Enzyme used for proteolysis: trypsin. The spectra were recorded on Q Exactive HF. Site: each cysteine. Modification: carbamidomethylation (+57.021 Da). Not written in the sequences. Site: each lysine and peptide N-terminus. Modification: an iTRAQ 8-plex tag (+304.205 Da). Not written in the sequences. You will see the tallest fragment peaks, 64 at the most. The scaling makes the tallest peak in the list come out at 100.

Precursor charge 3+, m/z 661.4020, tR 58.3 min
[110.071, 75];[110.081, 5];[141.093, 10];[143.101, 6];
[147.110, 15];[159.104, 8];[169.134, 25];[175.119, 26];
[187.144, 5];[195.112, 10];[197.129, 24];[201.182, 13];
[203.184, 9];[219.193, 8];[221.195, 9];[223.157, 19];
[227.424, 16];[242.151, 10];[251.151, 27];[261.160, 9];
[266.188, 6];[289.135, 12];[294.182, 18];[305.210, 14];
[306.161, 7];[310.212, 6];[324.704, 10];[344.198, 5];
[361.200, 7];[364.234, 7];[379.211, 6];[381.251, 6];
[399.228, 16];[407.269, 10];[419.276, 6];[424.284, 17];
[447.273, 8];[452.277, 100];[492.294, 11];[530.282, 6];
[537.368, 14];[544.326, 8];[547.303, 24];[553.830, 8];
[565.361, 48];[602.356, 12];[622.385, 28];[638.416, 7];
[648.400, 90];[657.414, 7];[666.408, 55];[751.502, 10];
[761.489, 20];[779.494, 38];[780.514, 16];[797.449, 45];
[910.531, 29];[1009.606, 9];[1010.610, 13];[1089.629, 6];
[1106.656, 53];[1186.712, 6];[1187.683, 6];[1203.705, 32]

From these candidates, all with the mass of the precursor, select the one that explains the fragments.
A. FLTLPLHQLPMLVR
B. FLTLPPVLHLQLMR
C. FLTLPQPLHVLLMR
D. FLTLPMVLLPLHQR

It is B, FLTLPPVLHLQLMR. b and y ion matches: 9 for A, 15 for B, 10 for C and 9 for D.

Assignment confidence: firm
Ion assignments:
110.071 immonium H
169.134 int PV-CO
175.119 y1
195.112 int PP
197.129 int PV
223.157 int LH-CO
242.151 int LQ
251.151 int LH
289.135 y2-NH3
294.182 int PPV
306.161 y2
310.212 int PVL
364.234 int LHL
379.211 int HLQ
399.228 y6++
407.269 int LPPV
424.284 a1
447.273 int PVLH
452.277 b1
492.294 int LHLQ
530.282 y4-NH3
537.368 a2
544.326 int PPVLH
547.303 y4
553.830 y9++
565.361 b2
602.356 y10++
638.416 a3
648.400 b3-H2O
666.408 b3
751.502 a4
761.489 b4-H2O
779.494 b4
797.449 y6
910.531 y7
1009.606 y8
1089.629 y9-NH3
1106.656 y9
1203.705 y10